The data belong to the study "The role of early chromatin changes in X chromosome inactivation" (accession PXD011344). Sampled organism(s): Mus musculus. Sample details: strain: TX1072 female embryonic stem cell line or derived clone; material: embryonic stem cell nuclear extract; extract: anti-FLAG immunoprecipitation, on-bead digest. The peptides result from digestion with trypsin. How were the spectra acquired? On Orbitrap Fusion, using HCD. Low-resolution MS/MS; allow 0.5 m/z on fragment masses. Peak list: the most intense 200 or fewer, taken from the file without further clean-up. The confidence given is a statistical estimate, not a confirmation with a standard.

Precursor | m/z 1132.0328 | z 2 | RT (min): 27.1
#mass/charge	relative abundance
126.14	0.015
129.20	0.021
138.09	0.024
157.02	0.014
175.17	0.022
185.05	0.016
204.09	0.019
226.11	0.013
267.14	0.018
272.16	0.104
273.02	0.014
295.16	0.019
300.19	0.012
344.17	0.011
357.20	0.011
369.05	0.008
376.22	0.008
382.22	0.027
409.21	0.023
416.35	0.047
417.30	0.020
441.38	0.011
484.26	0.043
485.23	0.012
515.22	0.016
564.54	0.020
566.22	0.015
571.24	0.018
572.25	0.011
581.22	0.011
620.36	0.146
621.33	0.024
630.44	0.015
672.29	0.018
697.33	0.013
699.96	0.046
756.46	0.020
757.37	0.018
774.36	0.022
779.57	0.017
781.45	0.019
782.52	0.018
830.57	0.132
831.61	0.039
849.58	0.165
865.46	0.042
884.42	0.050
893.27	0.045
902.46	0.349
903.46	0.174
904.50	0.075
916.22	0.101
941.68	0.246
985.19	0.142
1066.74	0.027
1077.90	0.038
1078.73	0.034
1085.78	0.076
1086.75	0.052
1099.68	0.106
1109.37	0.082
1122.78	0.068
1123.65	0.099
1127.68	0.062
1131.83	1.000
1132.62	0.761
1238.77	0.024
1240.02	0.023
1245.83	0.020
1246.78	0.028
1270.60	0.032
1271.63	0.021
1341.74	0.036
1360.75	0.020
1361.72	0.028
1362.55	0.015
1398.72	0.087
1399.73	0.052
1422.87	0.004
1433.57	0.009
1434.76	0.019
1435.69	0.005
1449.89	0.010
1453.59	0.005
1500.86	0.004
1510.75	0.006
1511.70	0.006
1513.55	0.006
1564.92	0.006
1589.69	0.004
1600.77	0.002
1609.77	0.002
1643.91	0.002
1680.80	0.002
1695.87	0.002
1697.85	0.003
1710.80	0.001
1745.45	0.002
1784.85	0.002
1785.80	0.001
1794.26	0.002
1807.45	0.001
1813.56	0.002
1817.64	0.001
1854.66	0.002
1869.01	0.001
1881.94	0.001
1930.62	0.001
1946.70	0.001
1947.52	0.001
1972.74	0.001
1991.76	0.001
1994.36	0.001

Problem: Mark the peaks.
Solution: y1 (175.17), a2 (267.14), y2 (272.16), b2 (295.16), b3 (382.22), y3 (409.21), b5 (566.22), y5 (620.36), y5 13C (621.33), y13^2+ (699.96), y7 (830.57), y7 13C (831.61), y16^2+ (849.58), b8 (865.46), y17^2+ (893.27), y18^2+ (941.68), y19^2+ (985.19), y20^2+ (1066.74), parent-H2O^2+ (1122.78), y12 (1341.74), y13 (1398.72), y13 13C (1399.73), b14 (1433.57)

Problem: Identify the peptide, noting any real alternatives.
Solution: MYSPSPSDGPASQQPLPNHPR
Confidence: confident, 99%

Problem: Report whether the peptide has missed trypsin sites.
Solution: No missed sites.

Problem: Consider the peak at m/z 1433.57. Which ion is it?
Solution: The ion b14 gives the peak at m/z 1433.57; it corresponds to the first 14 residues (MYSPSPSDGPASQQ), charge 1+.